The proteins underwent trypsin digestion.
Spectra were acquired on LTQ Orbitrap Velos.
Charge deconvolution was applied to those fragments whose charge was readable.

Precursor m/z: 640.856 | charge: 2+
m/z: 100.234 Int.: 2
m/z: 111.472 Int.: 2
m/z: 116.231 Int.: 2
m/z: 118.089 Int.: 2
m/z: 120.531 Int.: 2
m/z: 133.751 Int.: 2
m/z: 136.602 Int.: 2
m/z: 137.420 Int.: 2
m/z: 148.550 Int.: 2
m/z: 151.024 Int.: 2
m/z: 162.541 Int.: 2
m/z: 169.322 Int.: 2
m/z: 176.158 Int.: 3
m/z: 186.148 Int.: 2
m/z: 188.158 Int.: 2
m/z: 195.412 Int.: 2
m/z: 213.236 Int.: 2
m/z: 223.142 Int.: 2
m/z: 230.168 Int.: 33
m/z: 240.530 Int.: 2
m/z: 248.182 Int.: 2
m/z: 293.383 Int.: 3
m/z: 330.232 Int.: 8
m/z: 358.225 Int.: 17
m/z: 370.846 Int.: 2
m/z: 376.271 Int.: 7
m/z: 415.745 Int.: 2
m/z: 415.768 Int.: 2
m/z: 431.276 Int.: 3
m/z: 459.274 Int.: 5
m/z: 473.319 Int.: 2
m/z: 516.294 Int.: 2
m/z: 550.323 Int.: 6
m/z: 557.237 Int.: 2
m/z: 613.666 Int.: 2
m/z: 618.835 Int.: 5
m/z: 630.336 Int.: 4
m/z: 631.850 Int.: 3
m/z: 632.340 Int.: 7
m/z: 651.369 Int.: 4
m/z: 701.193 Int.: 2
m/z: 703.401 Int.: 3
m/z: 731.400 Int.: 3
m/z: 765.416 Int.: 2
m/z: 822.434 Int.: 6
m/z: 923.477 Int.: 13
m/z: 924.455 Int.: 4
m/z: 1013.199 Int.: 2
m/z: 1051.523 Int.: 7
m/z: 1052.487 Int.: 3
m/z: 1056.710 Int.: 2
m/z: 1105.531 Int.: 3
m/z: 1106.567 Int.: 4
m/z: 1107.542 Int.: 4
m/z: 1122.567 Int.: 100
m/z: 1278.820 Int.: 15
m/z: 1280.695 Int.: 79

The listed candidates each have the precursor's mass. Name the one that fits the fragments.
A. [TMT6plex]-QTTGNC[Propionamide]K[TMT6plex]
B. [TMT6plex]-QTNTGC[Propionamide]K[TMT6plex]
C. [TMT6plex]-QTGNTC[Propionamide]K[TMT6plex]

Answer C: [TMT6plex]-QTGNTC[Propionamide]K[TMT6plex].

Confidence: 0.99
Matched peaks: cleaved tag = 230.168, a1 = 330.232, b1 = 358.225, y1 = 376.271, a2 = 431.276, b2 = 459.274, b3 = 516.294, y2 = 550.323, b4 = 630.336, parent-H2O^2 = 631.850, parent-NH3^2 = 632.340, y3 = 651.369, b5 = 731.400, y4 = 765.416, y5 = 822.434, y6 = 923.477, parent = 1280.695